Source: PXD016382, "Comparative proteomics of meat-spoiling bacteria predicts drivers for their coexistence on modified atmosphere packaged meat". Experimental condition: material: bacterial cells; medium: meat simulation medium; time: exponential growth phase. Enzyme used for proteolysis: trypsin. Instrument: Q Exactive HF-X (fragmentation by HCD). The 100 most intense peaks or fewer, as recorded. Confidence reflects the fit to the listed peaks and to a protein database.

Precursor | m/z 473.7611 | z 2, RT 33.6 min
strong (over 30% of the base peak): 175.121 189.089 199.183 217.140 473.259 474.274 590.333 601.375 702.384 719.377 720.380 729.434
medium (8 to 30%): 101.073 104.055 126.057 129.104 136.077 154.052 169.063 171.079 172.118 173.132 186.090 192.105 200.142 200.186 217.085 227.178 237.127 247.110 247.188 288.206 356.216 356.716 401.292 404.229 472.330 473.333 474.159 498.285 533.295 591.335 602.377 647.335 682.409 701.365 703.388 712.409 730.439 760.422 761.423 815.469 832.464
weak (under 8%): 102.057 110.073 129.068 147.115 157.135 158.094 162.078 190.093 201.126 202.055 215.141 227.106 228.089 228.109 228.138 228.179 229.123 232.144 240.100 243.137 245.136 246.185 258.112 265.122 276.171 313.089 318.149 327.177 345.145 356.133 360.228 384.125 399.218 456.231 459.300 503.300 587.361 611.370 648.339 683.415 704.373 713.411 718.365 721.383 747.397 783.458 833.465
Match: MIDQVGGVK
ID confidence: 90%
Alternatives: none in contention
Mods: none
Precursor error: +13.0 ppm
Intensity explained: 13%
Backbone bonds with an ion: 7 of 8
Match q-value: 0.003
Order not fixed by the main ion series: none
Annotation: y1 = 147.115; y2 = 246.185; y4 = 360.228; y5 = 459.300; y6 = 587.361; y7 = 702.384; y8 = 815.469; b2 = 245.136; y1-H2O = 129.104; a2 = 217.140; imm Q = 101.073; imm M = 104.055; y7 13C = 703.388
Probably mixed in: LLESVQTR [z=2] - y1 = 175.121; b2 = 227.178; y2 = 276.171; y3 = 404.229; y4 = 503.300; y5 = 590.333; y6 = 719.377; y7 = 832.464